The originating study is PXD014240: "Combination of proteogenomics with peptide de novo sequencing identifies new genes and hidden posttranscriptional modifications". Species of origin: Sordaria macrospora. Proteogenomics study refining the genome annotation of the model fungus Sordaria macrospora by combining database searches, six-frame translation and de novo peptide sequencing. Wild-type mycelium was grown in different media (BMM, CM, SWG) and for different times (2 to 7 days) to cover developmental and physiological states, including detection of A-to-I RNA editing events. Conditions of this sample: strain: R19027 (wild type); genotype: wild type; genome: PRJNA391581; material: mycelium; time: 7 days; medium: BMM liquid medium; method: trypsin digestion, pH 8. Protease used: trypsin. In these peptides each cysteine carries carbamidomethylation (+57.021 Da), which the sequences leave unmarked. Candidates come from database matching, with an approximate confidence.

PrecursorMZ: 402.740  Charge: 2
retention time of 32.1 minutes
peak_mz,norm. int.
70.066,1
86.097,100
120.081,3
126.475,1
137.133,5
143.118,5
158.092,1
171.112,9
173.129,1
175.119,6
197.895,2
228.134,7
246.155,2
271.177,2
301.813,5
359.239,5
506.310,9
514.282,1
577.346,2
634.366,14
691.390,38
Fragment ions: 175.12 is y1 | 246.16 is y2 | 359.24 is y3 | 506.31 is y4 | 577.35 is y5 | 634.37 is y6 | 691.39 is y7 | 171.11 is b2 | 228.13 is b3 | 158.09 is y1-NH3 | 143.12 is a2 | 86.10 is immonium L/I | 120.08 is immonium F
What it could be:
- IGGAFLAR - 99%
PTMs: none
Elemental formula: C37H61N11O9
Monoisotopic mass: 803.4654 Da
Matched intensity: 92%
Bond coverage: 7 of 7
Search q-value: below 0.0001
Source protein: Aspartate aminotransferase (SMACR_08142, A0A8S8ZH96)
Protein positions: 141-148
Organism: Sordaria macrospora
Order not fixed by the main ion series: none